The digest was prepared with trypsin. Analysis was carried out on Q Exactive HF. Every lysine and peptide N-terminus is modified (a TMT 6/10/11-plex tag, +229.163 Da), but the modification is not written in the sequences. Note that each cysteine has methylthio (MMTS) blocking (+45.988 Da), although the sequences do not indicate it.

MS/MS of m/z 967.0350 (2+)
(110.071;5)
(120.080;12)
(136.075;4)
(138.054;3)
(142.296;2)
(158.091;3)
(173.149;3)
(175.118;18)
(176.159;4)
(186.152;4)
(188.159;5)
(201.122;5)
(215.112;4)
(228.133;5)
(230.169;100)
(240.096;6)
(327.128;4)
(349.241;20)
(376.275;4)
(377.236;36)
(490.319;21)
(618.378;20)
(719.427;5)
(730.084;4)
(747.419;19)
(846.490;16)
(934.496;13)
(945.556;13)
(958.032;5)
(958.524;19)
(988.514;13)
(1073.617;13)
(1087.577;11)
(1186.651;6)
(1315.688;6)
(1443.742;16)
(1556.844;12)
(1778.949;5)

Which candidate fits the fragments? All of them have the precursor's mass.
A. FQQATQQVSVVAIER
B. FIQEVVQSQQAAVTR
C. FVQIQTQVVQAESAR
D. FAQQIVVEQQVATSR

Candidate B: FIQEVVQSQQAAVTR.

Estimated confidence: 99%
Peak identities: y1 175.12; y9 988.51; y10 1087.58; y11 1186.65; y12 1315.69; y13 1443.74; y14 1556.84; b1 377.24; b2 490.32; b3 618.38; b4 747.42; b5 846.49; b6 945.56; b7 1073.62; y1-NH3 158.09; a1 349.24; a4 719.43; parent-H2O++ 958.03; parent-NH3++ 958.52; int VT 201.12; int VQ 228.13; immonium F 120.08; cleaved tag 230.17